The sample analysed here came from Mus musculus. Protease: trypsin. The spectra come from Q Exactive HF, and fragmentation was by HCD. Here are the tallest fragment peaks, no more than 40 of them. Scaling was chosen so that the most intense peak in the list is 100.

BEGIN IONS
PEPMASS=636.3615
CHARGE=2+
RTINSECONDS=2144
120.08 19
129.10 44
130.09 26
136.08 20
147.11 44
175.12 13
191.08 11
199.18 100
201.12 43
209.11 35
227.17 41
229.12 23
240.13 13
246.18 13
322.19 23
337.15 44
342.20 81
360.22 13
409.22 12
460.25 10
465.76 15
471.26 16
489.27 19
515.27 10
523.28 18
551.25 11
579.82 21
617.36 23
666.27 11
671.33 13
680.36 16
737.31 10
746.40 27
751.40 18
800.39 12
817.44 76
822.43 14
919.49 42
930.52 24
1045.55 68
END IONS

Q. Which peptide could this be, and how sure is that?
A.
* LLDIAEKENVK [99%]

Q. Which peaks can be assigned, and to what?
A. [(199.18, "a2"), (342.20, "b3"), (817.44, "y7"), (1045.55, "y9"), (129.10, "y1-H2O"), (147.11, "y1"), (201.12, "int(LD-CO)"), (227.17, "b2"), (746.40, "y6"), (130.09, "y1-NH3"), (930.52, "y8"), (229.12, "int(LD)"), (617.36, "y5"), (579.82, "y10²⁺"), (489.27, "y4"), (523.28, "y9²⁺"), (471.26, "y4-H2O"), (465.76, "y8²⁺"), (246.18, "y2"), (360.22, "y3"), (409.22, "y7²⁺")]
Probable second peptide in the scan: EPQPAASEAFVK [z=2] - y6 680.36, y7 751.40, y8 822.43, y9 919.49